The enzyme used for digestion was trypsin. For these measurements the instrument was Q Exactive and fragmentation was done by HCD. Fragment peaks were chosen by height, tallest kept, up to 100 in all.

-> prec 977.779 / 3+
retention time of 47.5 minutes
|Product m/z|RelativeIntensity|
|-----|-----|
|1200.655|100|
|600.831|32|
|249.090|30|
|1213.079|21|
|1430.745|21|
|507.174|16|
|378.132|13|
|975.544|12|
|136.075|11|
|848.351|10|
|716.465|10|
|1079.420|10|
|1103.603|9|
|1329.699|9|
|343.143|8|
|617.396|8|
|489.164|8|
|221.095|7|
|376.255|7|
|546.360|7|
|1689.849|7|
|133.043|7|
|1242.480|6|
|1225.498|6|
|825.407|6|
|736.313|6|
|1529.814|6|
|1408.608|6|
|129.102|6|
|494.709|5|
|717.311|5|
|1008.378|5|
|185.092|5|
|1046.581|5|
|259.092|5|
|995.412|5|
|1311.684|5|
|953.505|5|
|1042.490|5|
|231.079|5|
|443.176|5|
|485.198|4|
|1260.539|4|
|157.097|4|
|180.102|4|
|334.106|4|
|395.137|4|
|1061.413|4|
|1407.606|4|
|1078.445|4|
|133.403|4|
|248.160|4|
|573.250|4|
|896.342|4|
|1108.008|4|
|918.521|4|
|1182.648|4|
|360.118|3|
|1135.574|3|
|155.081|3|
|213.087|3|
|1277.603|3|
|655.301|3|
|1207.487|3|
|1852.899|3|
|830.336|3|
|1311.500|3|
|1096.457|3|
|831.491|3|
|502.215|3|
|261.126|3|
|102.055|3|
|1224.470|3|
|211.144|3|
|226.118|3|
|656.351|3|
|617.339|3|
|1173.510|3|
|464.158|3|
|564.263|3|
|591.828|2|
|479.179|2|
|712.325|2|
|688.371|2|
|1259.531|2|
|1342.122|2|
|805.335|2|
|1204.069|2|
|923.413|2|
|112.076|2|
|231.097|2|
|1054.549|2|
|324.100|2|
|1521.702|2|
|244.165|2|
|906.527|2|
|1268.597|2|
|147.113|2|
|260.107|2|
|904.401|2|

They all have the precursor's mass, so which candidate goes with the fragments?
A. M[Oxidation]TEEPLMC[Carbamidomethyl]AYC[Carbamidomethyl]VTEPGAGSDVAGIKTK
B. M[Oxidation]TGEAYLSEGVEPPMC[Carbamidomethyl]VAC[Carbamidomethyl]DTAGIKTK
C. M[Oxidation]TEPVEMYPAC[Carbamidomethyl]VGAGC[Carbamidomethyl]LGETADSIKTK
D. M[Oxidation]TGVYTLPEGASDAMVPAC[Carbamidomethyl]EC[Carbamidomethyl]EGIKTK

A. How many b and y ions match? 31 for A, 7 for B, 7 for C and 6 for D.

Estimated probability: 0.99
Assigned peaks:
102.055  E immonium
129.102  y1-18
133.043  C(cam) immonium
136.075  Y immonium
147.113  y1
155.081  int(PG)
185.092  b2-64
211.144  int(PL)
213.087  int(TE-18)
221.095  a2
226.118  int(PGA)
231.079  b2-18
231.097  int(TE)
248.160  y2
249.090  b2
259.092  int(EE)
260.107  int(C[Carbamidomethyl]V)
324.100  int(YC[Carbamidomethyl])
360.118  b3-18
376.255  y3
378.132  b3
395.137  int(C[Carbamidomethyl]AY)
443.176  b4-64
479.179  a4
485.198  int(PGAGSD)
489.164  b4-18
502.215  int(PLMC[Carbamidomethyl])
507.174  b4
546.360  y5
573.250  int(PLMC[Carbamidomethyl]A)
591.828  y13-18^2+
600.831  y13^2+
617.396  y6
656.351  y14-18^2+
716.465  y7
717.311  b6
736.313  int(PLMC[Carbamidomethyl]AY)
830.336  b7-18
831.491  y8
848.351  b7
918.521  y9
975.544  y10
1008.378  b8
1042.490  y20^2+
1046.581  y11
1061.413  b9-18
1079.420  b9
1103.603  y12
1108.008  y21^2+
1182.648  y13-18
1200.655  y13
1204.069  y23-18^2+
1213.079  y23^2+
1224.470  b10-18
1242.480  b10
1268.597  y24-18^2+
1277.603  y24^2+
1311.684  y14-18
1329.699  y14
1342.122  y25^2+
1430.745  y15
1529.814  y16
1689.849  y17
1852.899  y18